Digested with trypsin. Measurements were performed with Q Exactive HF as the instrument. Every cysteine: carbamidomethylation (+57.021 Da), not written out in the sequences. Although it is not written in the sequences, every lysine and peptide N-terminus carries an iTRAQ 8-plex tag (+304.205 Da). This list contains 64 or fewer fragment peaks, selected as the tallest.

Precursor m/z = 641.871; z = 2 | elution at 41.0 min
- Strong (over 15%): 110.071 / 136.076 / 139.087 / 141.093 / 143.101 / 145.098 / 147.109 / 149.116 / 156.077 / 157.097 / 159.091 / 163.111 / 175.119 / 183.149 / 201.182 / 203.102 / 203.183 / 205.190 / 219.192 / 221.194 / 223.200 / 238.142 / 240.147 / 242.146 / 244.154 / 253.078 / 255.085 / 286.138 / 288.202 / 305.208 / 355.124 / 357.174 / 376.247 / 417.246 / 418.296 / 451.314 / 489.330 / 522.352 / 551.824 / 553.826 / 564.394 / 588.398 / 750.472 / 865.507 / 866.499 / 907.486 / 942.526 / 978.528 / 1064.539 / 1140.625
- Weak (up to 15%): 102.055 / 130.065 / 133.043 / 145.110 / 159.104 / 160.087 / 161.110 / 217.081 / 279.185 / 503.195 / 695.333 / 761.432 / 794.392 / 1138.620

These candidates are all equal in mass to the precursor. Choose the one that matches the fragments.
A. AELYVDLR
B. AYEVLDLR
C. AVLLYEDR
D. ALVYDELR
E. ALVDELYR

The answer is ALVYDELR, option D.

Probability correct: 99%
What each peak is: immonium E (102.055), immonium Y (136.076), y1 (175.119), y2 (288.202), b1 (376.247), y3 (417.246), b2 (489.330), b3 (588.398), y5 (695.333), y6 (794.392), b5 (866.499), y7 (907.486)